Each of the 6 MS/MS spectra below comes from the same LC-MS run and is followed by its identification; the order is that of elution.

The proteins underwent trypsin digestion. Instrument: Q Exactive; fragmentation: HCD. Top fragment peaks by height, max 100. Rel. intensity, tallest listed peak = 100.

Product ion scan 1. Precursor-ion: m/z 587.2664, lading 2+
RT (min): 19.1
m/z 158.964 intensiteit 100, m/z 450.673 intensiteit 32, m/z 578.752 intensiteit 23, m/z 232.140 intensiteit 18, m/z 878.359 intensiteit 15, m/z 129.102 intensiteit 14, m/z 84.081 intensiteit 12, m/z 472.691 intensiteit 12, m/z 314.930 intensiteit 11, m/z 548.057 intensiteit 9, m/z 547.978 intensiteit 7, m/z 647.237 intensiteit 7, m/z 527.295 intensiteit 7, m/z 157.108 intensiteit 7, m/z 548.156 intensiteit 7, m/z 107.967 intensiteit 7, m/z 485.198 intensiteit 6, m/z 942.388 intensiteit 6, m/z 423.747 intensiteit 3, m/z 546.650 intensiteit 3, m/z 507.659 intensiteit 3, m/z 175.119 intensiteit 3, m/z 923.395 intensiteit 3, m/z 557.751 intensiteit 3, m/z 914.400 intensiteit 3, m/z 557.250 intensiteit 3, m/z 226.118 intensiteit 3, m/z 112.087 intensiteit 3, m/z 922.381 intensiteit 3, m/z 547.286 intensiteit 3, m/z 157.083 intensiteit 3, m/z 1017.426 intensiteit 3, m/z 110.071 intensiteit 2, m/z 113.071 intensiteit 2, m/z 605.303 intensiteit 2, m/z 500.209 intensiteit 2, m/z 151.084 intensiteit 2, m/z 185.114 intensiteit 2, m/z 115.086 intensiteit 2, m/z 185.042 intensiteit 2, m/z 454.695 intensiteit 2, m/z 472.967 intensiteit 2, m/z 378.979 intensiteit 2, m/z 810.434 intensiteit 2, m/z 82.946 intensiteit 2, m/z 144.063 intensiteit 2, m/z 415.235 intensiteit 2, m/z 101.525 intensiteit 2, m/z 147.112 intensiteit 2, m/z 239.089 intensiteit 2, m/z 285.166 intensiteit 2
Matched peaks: 175.12 y1 +R, 232.14 y2 +G, 647.24 y5 +HC[+45.9877]E, 1017.43 y8 +QIE, 285.17 b2 +RQ, 527.30 b4 +IE, 942.39 b7 +HC[+45.9877]E, 500.21 b8++ +G, 157.11 y1-H2O, 914.40 a7, 578.75 p-NH3++, 110.07 Imm-H, 112.09 Imm-R-NH3
First choice: RQIEHC[+45.9877]EGR
Conf.: 90%

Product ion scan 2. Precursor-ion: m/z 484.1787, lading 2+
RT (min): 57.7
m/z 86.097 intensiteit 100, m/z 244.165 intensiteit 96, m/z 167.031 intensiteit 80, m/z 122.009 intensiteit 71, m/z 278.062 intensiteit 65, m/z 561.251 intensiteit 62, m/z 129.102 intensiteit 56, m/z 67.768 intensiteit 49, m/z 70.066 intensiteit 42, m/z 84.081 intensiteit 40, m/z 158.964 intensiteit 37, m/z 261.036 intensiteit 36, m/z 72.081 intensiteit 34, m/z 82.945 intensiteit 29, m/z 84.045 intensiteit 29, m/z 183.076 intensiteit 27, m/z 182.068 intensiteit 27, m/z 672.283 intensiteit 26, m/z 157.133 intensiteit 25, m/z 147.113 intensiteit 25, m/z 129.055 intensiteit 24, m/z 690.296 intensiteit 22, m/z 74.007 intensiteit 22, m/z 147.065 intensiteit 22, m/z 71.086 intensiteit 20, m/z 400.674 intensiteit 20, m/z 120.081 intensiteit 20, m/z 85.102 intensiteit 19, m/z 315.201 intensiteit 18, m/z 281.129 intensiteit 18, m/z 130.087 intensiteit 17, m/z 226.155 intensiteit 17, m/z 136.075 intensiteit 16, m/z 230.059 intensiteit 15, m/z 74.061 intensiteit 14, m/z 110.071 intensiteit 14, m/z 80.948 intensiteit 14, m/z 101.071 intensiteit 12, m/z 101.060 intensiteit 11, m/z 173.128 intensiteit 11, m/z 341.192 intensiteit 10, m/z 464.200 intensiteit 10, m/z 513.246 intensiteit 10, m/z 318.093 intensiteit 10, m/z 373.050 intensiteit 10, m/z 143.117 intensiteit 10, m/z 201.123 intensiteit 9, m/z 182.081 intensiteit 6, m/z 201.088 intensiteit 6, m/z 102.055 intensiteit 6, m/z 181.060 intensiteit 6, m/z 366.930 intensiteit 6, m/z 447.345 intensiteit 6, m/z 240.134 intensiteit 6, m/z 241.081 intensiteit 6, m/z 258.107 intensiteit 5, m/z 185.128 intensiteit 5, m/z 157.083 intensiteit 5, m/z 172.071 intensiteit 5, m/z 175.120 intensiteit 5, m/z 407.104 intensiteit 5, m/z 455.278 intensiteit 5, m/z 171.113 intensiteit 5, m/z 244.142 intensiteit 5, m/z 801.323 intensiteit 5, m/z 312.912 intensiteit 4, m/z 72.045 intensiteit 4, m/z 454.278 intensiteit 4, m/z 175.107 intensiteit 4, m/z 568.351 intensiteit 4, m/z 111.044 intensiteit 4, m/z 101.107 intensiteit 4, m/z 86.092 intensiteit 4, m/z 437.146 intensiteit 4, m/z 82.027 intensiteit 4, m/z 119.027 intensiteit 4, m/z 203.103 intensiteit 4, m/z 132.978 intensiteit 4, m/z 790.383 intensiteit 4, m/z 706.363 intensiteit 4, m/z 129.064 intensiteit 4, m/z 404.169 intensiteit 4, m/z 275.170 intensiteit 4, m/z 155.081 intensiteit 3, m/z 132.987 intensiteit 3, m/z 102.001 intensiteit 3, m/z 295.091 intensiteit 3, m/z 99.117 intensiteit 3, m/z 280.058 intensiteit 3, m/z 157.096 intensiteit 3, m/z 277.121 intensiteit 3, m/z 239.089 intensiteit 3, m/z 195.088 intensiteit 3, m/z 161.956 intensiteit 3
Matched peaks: 147.11 y1 +K, 244.17 y2 +P, 315.20 y3 +A, 464.20 y4 +C[+45.9877], 561.25 y5 +P, 281.13 y5++, 690.30 y6 +E, 278.06 b2 +C[+45.9877]Q, 407.10 b3 +E, 129.10 y1-H2O, 130.09 y1-NH3, 226.16 y2-H2O, 672.28 y6-H2O, 801.32 y7-NH3, 400.67 y7-H2O++, 261.04 b2-NH3, 122.01 a1, 318.09 internal-PC[+45.9877]A, 70.07 Imm-P, 84.05 Imm-E-H2O, 84.08 Imm-K-NH3, 101.07 Imm-Q, 101.11 Imm-K, 102.06 Imm-E
First choice: C[+45.9877]QEPC[+45.9877]APK
Conf.: 90%

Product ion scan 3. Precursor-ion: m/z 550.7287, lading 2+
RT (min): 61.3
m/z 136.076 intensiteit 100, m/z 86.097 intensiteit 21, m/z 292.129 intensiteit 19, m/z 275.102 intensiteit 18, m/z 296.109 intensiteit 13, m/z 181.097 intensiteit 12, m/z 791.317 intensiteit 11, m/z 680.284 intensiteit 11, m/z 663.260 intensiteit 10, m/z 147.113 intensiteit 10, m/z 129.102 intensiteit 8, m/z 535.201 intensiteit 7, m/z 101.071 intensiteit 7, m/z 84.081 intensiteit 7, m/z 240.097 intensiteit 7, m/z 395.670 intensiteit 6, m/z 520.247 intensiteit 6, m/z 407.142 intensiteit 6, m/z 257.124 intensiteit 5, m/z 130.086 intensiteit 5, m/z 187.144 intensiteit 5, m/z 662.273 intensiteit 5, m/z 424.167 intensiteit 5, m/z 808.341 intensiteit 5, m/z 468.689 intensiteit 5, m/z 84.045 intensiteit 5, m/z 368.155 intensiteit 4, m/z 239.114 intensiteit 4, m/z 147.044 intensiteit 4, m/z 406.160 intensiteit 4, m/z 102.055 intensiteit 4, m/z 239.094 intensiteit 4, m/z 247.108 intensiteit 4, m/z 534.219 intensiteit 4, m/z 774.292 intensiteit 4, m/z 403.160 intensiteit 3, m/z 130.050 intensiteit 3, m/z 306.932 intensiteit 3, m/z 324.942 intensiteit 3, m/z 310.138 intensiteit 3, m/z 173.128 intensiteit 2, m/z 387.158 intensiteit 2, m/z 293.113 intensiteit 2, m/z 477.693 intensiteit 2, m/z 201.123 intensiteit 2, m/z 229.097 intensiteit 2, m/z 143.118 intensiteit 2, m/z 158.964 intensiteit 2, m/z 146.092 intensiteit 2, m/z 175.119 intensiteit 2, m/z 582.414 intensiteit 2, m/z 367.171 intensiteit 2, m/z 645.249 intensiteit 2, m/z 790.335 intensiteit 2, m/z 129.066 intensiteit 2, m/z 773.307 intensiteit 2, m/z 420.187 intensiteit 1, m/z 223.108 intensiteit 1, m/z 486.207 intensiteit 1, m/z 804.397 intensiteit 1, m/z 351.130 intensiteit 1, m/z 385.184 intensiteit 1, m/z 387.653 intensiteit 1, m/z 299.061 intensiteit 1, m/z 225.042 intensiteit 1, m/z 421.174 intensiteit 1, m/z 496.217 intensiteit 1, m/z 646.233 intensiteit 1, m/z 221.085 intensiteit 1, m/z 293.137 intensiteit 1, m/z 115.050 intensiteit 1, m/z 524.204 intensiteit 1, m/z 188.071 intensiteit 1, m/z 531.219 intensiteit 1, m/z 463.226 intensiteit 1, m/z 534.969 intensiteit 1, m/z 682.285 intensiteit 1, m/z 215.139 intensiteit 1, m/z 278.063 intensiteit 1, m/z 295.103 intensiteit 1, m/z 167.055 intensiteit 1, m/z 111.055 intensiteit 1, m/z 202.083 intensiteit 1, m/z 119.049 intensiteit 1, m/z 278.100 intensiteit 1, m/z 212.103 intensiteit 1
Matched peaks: 147.11 y1 +K, 296.11 y2 +C[+45.9877], 424.17 y3 +Q, 680.28 y5 +QQ, 808.34 y6 +Q, 486.21 y7++ +Y, 130.05 b1 +[+42.0106]-S, 293.11 b2 +Y, 421.17 b3 +Q, 129.10 y1-H2O, 130.09 y1-NH3, 278.10 y2-H2O, 406.16 y3-H2O, 407.14 y3-NH3, 534.22 y4-H2O, 535.20 y4-NH3, 663.26 y5-NH3, 791.32 y6-NH3, 477.69 y7-NH3++, 275.10 b2-H2O, 403.16 b3-H2O, 531.22 b4-H2O, 102.06 a1, 257.12 internal-QQ, 278.06 internal-QC[+45.9877], 292.13 internal-YQ, 385.18 internal-QQQ, 420.19 internal-YQQ, 84.05 Imm-Q-NH3, 84.08 Imm-K-NH3, 101.07 Imm-Q, 136.08 Imm-Y
First choice: [+42.0106]-SYQQQQC[+45.9877]K
Conf.: 90%

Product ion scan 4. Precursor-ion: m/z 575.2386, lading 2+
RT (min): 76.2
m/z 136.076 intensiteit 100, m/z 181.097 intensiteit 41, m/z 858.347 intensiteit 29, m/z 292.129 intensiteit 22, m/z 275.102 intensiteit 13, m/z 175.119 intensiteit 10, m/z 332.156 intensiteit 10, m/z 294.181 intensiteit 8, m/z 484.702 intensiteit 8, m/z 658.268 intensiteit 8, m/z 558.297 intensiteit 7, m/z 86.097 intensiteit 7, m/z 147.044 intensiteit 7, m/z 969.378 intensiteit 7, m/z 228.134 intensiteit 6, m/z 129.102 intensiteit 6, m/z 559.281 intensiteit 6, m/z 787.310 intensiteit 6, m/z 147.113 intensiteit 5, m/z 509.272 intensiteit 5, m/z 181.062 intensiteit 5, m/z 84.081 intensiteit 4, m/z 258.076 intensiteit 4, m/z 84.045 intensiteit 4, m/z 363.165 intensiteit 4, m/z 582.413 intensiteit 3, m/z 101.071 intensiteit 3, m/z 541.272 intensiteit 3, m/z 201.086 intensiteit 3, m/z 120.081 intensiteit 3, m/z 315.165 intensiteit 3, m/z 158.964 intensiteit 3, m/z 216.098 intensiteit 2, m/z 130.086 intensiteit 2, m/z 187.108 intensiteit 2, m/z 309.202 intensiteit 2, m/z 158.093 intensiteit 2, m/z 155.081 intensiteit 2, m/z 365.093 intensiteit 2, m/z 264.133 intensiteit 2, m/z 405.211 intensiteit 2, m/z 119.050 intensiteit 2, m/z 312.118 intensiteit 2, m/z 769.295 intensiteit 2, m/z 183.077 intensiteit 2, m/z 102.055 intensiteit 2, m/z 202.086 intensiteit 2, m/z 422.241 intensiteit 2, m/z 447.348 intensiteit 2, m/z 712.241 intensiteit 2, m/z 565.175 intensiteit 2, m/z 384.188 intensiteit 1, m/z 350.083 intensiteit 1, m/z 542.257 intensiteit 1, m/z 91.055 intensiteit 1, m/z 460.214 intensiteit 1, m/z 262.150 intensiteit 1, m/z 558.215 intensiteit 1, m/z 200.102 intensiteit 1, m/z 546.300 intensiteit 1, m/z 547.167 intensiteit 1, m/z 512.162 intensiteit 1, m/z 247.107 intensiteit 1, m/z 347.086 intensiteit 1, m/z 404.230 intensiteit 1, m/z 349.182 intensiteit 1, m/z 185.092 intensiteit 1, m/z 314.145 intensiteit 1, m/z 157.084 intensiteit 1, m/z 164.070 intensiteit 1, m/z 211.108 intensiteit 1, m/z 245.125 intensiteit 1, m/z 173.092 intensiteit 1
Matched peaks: 147.11 y1 +K, 294.18 y2 +F, 422.24 y3 +Q, 509.27 y4 +S, 658.27 y5 +C[+45.9877], 787.31 y6 +E, 858.35 y7 +A, 292.13 b2 +YQ, 363.17 b3 +A, 129.10 y1-H2O, 130.09 y1-NH3, 404.23 y3-H2O, 405.21 y3-NH3, 769.30 y6-H2O, 969.38 y8-NH3, 484.70 y8-H2O++, 275.10 b2-NH3, 264.13 a2, 173.09 internal-AE-CO, 183.08 internal-AE-H2O, 200.10 internal-QA, 201.09 internal-AE, 216.10 internal-SQ, 347.09 internal-C[+45.9877]SQ-H2O, 350.08 internal-AEC[+45.9877], 365.09 internal-C[+45.9877]SQ, 512.16 internal-C[+45.9877]SQF, 84.05 Imm-E-H2O, 84.08 Imm-K-NH3, 101.07 Imm-Q, 102.06 Imm-E, 120.08 Imm-F, 136.08 Imm-Y
First choice: YQAEC[+45.9877]SQFK
Conf.: 90%

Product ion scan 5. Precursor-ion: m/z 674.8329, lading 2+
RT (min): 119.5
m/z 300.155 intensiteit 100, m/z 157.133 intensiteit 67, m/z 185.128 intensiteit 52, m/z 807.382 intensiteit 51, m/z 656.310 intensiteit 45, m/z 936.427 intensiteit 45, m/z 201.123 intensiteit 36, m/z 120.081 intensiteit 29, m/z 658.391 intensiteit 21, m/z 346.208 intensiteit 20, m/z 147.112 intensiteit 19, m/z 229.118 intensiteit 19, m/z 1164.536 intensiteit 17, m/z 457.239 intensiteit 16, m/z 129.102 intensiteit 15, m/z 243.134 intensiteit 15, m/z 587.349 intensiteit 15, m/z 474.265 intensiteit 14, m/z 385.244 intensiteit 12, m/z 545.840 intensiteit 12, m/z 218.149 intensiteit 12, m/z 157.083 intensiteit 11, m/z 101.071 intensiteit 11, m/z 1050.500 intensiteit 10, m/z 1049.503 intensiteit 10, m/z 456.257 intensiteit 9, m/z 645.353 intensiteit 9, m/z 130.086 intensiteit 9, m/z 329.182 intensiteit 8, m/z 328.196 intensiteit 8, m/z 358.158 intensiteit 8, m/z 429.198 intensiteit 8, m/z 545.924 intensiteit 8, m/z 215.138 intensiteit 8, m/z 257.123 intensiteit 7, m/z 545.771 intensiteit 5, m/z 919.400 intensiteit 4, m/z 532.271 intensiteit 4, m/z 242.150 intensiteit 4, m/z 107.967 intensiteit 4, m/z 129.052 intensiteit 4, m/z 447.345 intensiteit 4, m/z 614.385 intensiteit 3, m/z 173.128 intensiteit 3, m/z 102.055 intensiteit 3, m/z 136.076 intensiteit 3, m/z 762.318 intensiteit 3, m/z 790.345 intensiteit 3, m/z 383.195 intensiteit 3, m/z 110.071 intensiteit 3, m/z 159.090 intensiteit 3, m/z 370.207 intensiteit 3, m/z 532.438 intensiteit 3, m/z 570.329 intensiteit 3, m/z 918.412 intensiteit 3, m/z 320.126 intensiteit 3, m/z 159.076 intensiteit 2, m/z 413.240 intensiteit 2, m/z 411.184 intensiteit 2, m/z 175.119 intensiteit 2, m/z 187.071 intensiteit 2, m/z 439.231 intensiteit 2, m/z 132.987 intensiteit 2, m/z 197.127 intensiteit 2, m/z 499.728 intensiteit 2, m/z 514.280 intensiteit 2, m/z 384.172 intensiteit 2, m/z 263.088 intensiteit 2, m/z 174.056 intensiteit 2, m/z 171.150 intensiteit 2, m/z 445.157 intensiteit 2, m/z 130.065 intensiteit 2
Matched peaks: 147.11 y1 +K, 218.15 y2 +A, 346.21 y3 +Q, 474.27 y4 +Q, 587.35 y5 +L, 658.39 y6 +A, 807.38 y7 +C[+45.9877], 936.43 y8 +E, 1049.50 y9 +L, 1164.54 y10 +D, 185.13 b2 +LA, 300.16 b3 +D, 413.24 b4 +L, 762.32 b7 +EC[+45.9877]A, 129.10 y1-H2O, 130.09 y1-NH3, 201.12 y2-NH3, 328.20 y3-H2O, 329.18 y3-NH3, 456.26 y4-H2O, 457.24 y4-NH3, 570.33 y5-NH3, 918.41 y8-H2O, 919.40 y8-NH3, 157.13 a2, 385.24 a4, 159.08 internal-AD-CO, 187.07 internal-AD, 215.14 internal-LE-CO, 229.12 internal-DL, 242.15 internal-LQ, 243.13 internal-LE, 257.12 internal-QQ, 358.16 internal-DLE, 370.21 internal-LQQ, 429.20 internal-ADLE, 101.07 Imm-Q, 102.06 Imm-E, 1050.50 y9 13C
First choice: LADLEC[+45.9877]ALQQAK
Conf.: 90%

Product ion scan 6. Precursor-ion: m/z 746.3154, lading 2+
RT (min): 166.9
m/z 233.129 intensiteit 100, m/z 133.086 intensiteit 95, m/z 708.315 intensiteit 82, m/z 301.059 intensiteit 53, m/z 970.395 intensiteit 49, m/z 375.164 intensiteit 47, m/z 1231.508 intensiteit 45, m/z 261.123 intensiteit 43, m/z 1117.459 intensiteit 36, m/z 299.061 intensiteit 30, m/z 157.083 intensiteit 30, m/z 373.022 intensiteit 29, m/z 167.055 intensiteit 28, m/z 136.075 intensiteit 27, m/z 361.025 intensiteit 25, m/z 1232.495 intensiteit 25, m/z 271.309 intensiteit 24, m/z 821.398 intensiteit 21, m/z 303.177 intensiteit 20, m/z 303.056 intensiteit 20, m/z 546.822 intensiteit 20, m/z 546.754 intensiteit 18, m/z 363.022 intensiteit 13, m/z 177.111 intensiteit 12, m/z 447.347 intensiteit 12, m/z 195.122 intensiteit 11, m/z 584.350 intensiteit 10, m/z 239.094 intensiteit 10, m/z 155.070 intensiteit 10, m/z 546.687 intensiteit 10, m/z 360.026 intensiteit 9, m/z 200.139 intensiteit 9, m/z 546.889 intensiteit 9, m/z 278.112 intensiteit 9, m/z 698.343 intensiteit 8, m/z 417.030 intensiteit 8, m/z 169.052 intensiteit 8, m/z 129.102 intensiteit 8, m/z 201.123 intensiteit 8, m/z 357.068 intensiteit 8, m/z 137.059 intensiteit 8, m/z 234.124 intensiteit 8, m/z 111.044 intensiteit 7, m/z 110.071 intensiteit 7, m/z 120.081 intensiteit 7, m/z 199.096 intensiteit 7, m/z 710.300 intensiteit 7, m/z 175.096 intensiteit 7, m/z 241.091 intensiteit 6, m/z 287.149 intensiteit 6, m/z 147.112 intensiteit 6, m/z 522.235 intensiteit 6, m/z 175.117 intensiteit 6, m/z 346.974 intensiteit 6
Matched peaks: 175.12 y1 +R, 708.32 y6, 821.40 y7 +L, 970.40 y8 +C[+45.9877], 1117.46 y9 +F, 1231.51 y10 +N, 261.12 b2 +PY, 375.16 b3 +N, 522.24 b4 +F, 233.13 a2, 201.12 internal-SL, 278.11 internal-YN, 120.08 Imm-F, 136.08 Imm-Y
First choice: PYNFC[+45.9877]LPSLSC[+45.9877]R
Conf.: 90%